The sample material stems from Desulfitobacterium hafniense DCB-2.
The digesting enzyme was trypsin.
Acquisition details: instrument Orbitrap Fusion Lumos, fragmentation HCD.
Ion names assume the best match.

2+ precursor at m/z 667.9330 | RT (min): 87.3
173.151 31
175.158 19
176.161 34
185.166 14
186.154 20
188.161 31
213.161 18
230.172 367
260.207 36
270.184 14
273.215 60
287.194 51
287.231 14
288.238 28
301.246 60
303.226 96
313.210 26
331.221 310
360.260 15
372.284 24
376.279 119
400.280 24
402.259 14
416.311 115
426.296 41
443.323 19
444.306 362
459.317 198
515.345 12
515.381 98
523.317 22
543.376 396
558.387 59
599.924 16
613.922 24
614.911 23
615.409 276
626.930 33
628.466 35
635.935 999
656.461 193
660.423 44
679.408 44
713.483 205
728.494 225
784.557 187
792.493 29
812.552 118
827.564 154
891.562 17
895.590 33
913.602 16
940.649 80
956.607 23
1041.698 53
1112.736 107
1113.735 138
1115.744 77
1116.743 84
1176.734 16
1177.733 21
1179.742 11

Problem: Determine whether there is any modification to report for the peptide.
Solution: Yes, this peptide carries a TMT 6/10/11-plex tag on the N-terminus, oxidation on M7 and a TMT 6/10/11-plex tag on K8.

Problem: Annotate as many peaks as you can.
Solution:
376.279: y1 +K(+229.16)
523.317: y2 +M(+15.99)
679.408: y4 +GV
792.493: y5 +L
891.562: y6 +V
331.221: b1 +(+229.16)-T
444.306: b2 +I
543.376: b3 +V
656.461: b4 +L
713.483: b5 +G
812.552: b6 +V
459.317: y2-CH4SO
558.387: y3-CH4SO
615.409: y4-CH4SO
728.494: y5-CH4SO
827.564: y6-CH4SO
940.649: y7-CH4SO
426.296: b2-H2O
895.590: b7-CH4SO
303.226: a1
416.311: a2
515.381: a3
628.466: a4
784.557: a6
635.935: precursor-CH4SO^2
270.184: int VLG
230.172: cleaved tag

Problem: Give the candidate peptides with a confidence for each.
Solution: (+229.16)-TIVLGVM(+15.99)K(+229.16) (0.99)

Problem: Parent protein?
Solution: Penicillin-binding protein 1A (Dhaf_0235, B8G0N4), residues 244 to 251.

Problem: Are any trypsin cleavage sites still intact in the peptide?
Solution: No, none.

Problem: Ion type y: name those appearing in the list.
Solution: y1, y2, y4, y5 and y6.